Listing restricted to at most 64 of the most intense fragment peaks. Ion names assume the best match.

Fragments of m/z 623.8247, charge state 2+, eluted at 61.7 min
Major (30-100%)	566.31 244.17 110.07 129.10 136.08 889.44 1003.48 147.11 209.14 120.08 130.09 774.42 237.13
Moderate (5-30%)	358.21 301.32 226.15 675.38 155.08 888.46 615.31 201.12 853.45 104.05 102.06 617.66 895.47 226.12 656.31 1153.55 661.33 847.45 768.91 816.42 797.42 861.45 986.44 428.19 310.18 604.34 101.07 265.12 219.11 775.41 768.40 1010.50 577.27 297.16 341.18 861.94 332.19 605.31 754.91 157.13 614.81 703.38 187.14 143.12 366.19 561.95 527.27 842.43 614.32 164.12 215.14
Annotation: y1 (147.11) | y2 (244.17) | y3 (358.21) | y9^2+ (566.31) | b5 (661.33) | b6 (774.42) | b7 (889.44) | b8 (1003.48) | y1-H2O (129.10) | y1-NH3 (130.09) | y2-H2O (226.15) | y3-NH3 (341.18) | a2 (201.12) | a7 (861.45) | parent-H2O^2+ (614.81) | parent-NH3^2+ (615.31) | imm. E (102.06) | imm. F (120.08)
Leading candidate: DIREFIDNPK
P(correct): 0.99
Molecular formula: C55H87N15O18 | Calculated mass: 1245.6354 Da | Bonds covered: 6 of 9 | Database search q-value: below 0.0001 | Measured neutral mass: 1245.635 Da

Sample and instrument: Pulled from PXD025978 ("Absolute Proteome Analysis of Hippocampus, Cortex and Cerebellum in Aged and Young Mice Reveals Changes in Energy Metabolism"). Taxon: Mus musculus. The sample: strain: C57BL/10J; extract: SDS lysate, MED FASP LysC and trypsin digest. The sample was digested using trypsin. How were the spectra acquired? On Q Exactive HF, using HCD.